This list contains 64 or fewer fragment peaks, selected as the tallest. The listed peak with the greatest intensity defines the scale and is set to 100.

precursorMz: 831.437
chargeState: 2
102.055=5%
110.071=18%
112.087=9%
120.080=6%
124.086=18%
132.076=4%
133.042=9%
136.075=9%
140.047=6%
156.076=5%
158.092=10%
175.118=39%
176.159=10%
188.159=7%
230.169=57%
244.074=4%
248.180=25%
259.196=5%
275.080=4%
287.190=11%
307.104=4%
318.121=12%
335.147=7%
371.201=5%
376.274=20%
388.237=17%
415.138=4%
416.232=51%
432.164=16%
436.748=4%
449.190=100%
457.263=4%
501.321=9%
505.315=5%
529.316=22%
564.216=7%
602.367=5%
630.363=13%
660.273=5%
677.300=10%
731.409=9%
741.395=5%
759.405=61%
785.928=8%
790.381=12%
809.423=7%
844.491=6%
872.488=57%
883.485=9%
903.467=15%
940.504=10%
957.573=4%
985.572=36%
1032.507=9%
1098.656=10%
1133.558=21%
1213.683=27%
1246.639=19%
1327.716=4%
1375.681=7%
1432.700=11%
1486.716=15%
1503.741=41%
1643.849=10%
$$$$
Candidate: (+229.16)-GEITELILDNC(+57.02)R
Assignment confidence: very high, 99%
Modifications: a TMT 6/10/11-plex tag on the N-terminus and carbamidomethylation on C11; Backbone bonds with an ion: 11 of 11; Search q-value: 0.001; From protein: Acidic leucine-rich nuclear phosphoprotein 32 family member A (NEMVEDRAFT_v1g104042, A7S469); Precursor neutral mass: 1660.859 Da; Specificity: one end was not made by the enzyme; Order not fixed by the main ion series: none
What each peak is:
175.118  y1
335.147  y2
449.190  y3
564.216  y4
677.300  y5
790.381  y6
903.467  y7
1032.507  y8
1133.558  y9
1246.639  y10
1375.681  y11
287.190  b1
416.232  b2
529.316  b3
630.363  b4
759.405  b5
872.488  b6
985.572  b7
1098.656  b8
1213.683  b9
1327.716  b10
158.092  y1-NH3
318.121  y2-NH3
432.164  y3-NH3
660.273  y5-NH3
741.395  b5-H2O
259.196  a1
388.237  a2
501.321  a3
602.367  a4
731.409  a5
844.491  a6
957.573  a7
275.080  internal NC(+57.02)
457.263  internal ITEL
102.055  imm. E
112.087  imm. R-NH3
133.042  imm. C(cam)
230.169  intact tag

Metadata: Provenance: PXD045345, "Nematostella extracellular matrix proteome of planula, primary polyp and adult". This one is from Nematostella vectensis. Conditions of this sample: material: decellularized mesoglea (extracellular matrix). The proteins underwent trypsin digestion. Instrument of acquisition: Q Exactive.